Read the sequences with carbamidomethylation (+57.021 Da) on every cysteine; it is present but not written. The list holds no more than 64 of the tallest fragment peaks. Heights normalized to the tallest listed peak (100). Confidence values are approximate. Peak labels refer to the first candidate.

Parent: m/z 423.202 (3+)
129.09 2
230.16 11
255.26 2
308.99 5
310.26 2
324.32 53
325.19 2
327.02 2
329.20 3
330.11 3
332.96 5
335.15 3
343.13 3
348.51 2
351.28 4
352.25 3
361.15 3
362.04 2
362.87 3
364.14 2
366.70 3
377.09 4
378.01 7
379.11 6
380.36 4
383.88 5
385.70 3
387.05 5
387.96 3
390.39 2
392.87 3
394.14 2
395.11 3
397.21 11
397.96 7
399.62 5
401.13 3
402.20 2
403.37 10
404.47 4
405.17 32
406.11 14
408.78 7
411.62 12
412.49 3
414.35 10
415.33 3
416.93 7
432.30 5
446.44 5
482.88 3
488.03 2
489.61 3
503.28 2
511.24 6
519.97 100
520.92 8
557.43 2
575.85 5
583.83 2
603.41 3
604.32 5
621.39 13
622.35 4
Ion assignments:
432.30 → y4
324.32 → y6++ +SK
519.97 → y9++ +FED
230.16 → b2 +TQ
621.39 → b5 +FED
414.35 → y4-H2O
622.35 → b5 iso1
Putative peptide: TQFEDSKEGAR
Assignment confidence: 0.98
Molecular formula: C52H82N16O21 | Backbone bonds with an ion: 3 of 10 | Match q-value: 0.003 | Source protein: Mucin-1 (MUC1, A0A8C0PE41) | Position in protein: 403-413 | Species: Canis lupus

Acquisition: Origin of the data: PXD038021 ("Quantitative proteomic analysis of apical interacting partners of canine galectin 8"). The sample derives from Canis lupus familiaris. Sample details: treatment: GST-galectin 8 pull-down; extract: apical biotinylation and two-step affinity purification. The proteins had been digested by trypsin. The mass spectrometer used was LTQ Orbitrap Elite, with CID as the fragmentation method. MS2 resolution: low (0.5 m/z tolerance).